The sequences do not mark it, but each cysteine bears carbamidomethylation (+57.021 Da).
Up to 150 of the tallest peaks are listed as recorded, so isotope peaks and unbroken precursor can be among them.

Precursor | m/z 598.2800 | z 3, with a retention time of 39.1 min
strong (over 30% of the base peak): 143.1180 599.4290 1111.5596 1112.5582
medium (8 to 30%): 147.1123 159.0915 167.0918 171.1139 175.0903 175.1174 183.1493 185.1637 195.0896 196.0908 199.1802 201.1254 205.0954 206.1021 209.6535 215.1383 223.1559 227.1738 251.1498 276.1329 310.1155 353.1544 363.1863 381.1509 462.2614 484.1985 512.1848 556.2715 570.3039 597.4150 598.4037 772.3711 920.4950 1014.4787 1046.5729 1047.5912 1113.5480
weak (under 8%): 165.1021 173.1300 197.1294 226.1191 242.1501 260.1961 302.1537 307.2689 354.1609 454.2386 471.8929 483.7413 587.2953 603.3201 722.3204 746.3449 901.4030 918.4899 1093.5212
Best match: AVMADGHPLESDTFFR (very high)
Chemical formula: C79H117N21O25S
Precursor error: -3.8 ppm
Matched intensity: 40%
Cleavages seen: 8 of 15
Precursor neutral mass: 1791.818 Da
Residues whose order the peaks leave open: A1-V2, A4-H7, S11-D12, T13-F15
Peaks accounted for: 143.1180 = a2; 171.1139 = b2; 175.1174 = y1; 302.1537 = b3; 310.1155 = internal DGH; 381.1509 = internal ADGH; 556.2715 = y9^2+; 570.3039 = y4; 746.3449 = y13^2+; 772.3711 = y6; 901.4030 = y7; 1014.4787 = y8; 1093.5212 = y9-18; 1111.5596 = y9; 1112.5582 = y9 13C

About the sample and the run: The biological material was derived from Homo sapiens. Sample details: material: spermatozoa; clinical group: healthy normozoospermic fertile. Proteolysis: trypsin. Measured on Q Exactive HF.